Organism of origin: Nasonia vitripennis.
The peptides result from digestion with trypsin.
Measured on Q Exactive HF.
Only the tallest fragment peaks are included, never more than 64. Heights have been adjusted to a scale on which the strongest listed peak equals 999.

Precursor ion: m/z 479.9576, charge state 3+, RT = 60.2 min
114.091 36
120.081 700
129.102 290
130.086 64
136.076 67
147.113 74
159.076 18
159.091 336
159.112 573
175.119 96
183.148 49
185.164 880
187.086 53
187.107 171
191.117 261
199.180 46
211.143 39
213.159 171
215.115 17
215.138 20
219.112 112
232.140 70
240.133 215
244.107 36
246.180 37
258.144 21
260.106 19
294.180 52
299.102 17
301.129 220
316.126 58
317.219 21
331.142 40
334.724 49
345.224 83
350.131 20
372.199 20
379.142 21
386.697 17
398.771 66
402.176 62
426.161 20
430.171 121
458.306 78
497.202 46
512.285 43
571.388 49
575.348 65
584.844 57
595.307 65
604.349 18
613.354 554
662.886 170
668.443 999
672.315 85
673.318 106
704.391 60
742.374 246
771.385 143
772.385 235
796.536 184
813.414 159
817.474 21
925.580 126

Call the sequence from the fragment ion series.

Precursor (3+) at m/z 479.9576: neutral mass 1436.851 Da.

The y series goes from the C-terminus, and its starting value is water plus a proton (19.018):
y1 175.119: +156.101 = R
y2 232.140: +57.021 = G
y3 345.224: +113.084 = L/I
y4 458.306: +113.082 = L/I
y5 571.388: +113.082 = L/I
y6 668.443: +97.055 = P
y7 796.536: +128.093 = K
y8 925.580: +129.044 = E
Subtract the last y ion from the whole peptide (MH+): 512.28 = an unresolved gap

These singly charged ions give only part of the sequence: <gap 512.28>EKPLLLGR. Mass does not tell L from I, so L stands for either.

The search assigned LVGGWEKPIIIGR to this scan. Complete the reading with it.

The gap of 512.28 is LVGGW, calculated 512.275.
The peptide's calculated mass is 1436.850 Da.

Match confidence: near certain, 99%
Ion assignments:
159.091: imm(W)
175.119: y1
183.148: int. PI-28
185.164: a2
211.143: int. PI
213.159: b2
215.115: y2-17
232.140: y2
240.133: int. EK-18
244.107: int. GW
258.144: int. EK
301.129: int. GGW
316.126: int. WE
334.724: y6^2
345.224: y3
398.771: y7^2
430.171: int. GGWE
458.306: y4
571.388: y5
584.844: y10^2
604.349: y11-18^2
613.354: y11^2
662.886: y12^2
668.443: y6
796.536: y7
925.580: y8